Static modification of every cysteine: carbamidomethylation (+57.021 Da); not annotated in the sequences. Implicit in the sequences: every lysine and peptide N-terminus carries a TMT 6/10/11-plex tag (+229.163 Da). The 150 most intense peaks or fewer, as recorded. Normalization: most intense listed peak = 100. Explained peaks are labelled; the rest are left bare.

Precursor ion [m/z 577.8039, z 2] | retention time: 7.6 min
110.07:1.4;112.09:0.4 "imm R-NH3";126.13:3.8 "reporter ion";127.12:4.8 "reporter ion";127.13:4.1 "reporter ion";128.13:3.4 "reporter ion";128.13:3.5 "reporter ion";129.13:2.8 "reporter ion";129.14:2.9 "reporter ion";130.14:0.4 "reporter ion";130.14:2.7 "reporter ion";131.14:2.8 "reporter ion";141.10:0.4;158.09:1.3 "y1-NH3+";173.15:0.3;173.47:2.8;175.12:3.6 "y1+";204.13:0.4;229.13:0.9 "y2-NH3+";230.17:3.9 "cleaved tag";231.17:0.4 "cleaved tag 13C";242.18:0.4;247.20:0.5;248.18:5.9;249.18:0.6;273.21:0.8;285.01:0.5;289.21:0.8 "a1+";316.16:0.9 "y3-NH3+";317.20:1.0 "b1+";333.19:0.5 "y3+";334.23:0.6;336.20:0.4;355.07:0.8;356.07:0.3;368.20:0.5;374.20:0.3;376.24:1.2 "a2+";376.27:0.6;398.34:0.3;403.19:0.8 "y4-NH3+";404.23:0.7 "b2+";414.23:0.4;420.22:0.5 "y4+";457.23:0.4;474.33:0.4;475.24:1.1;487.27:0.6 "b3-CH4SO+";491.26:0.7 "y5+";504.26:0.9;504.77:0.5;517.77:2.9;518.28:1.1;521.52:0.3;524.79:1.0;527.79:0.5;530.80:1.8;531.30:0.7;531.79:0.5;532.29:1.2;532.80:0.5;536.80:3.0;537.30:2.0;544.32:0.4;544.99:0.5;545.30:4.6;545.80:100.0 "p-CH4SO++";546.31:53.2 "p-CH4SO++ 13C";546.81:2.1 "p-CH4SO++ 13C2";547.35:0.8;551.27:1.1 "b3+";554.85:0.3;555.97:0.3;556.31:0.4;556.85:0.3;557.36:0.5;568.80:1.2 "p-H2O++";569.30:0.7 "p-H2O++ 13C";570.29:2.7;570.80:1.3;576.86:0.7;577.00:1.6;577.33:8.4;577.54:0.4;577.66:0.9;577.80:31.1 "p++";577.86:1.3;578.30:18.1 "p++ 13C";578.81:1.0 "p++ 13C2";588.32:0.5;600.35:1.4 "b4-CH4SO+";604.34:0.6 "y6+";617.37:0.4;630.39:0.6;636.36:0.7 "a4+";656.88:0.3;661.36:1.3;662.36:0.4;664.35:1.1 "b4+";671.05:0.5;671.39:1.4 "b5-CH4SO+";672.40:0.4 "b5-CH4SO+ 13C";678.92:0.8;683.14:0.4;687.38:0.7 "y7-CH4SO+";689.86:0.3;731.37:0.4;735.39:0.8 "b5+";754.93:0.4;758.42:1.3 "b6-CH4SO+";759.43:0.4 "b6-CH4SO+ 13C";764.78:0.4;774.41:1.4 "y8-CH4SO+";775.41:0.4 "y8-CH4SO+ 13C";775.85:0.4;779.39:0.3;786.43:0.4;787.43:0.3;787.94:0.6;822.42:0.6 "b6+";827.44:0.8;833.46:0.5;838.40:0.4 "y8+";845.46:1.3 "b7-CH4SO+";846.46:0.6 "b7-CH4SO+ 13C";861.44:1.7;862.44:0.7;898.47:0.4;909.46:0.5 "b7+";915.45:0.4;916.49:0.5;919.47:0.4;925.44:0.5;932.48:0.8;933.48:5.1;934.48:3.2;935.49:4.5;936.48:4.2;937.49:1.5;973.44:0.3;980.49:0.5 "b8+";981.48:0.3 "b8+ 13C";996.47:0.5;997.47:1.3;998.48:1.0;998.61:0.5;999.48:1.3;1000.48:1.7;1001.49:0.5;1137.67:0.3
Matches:
1. SSM[Oxidation]IASSAR (probable)
PTMs: oxidation on M3 | Monoisotopic mass: 1153.5964 Da | Precursor mass error: -2.7 ppm | Explained intensity: 72% | Backbone bonds with an ion: 8 of 8 | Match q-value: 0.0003 | Protein match: Coronin (CTHT_0070970, G0SFI7) | Location: 499-507 | Protein's organism: Chaetomium thermophilum

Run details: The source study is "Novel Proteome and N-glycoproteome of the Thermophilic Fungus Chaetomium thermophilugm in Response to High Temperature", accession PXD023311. The sample originates from Thermochaetoides thermophila. Conditions of this sample: strain: CGMCC 3.17990; material: mycelium; medium: CCM medium; time: 3 days growth; temperature: 30, 50 and 55 °C mixed in one TMT set; fraction: 18. Protease for the digest: trypsin. Mass spectrometer Q Exactive Plus, fragmentation HCD.